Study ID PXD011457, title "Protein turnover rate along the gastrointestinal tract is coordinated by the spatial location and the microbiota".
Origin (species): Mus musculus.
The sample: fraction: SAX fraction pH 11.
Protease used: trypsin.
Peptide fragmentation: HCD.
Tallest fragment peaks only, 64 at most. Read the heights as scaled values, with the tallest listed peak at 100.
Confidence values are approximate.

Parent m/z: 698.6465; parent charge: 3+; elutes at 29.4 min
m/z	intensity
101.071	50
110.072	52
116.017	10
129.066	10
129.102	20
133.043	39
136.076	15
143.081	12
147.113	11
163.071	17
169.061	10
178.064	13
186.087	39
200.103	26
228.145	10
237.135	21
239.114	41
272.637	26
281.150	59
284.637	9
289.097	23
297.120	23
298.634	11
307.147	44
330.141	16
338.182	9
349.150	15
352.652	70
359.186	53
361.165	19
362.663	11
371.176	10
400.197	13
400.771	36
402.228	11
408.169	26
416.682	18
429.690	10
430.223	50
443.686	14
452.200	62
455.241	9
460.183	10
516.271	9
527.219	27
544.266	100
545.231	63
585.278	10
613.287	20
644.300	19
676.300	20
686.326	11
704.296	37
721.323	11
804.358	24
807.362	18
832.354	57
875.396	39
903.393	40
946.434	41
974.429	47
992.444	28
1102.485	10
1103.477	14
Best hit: RAMANC(cam)QAAQGQYVHTGSSG (confidence 99%)
Modifications: carbamidomethylation on C6
Precursor mass error: +0.5 ppm
Intensity explained: 77%
Cleavages seen: 14 of 19
From protein: Fructose-bisphosphate aldolase B (Aldob, Q91Y97)
Position in protein: 331-350
Precursor neutral mass: 2092.918 Da
Ion assignments:
101.071	50	imm. Q
110.072	52	imm. H
116.017	10	unknown
129.066	10	unknown
129.102	20	unknown
133.043	39	imm. C(cam)
136.076	15	imm. Y
143.081	12	internal AA
147.113	11	unknown
163.071	17	y2
169.061	10	unknown
178.064	13	unknown
186.087	39	internal AN
200.103	26	internal QA
228.145	10	b2
237.135	21	internal VH
239.114	41	internal HT
272.637	26	b5++
281.150	59	unknown
284.637	9	unknown
289.097	23	internal C(cam)Q
297.120	23	unknown
298.634	11	unknown
307.147	44	unknown
330.141	16	unknown
338.182	9	internal VHT
349.150	15	internal GQY
352.652	70	b6++
359.186	53	b3
361.165	19	unknown
362.663	11	unknown
371.176	10	unknown
400.197	13	internal YVH
400.771	36	unknown
402.228	11	a4
408.169	26	y5
416.682	18	b7++
429.690	10	unknown
430.223	50	b4
443.686	14	b8-NH3++
452.200	62	b8++
455.241	9	unknown
460.183	10	unknown
516.271	9	a5
527.219	27	y6-H2O
544.266	100	b5
545.231	63	y6
585.278	10	unknown
613.287	20	unknown
644.300	19	y7
676.300	20	a6
686.326	11	unknown
704.296	37	b6
721.323	11	unknown
804.358	24	a7
807.362	18	y8
832.354	57	b7
875.396	39	a8
903.393	40	b8
946.434	41	a9
974.429	47	b9
992.444	28	y10
1102.485	10	b10
1103.477	14	y11-NH3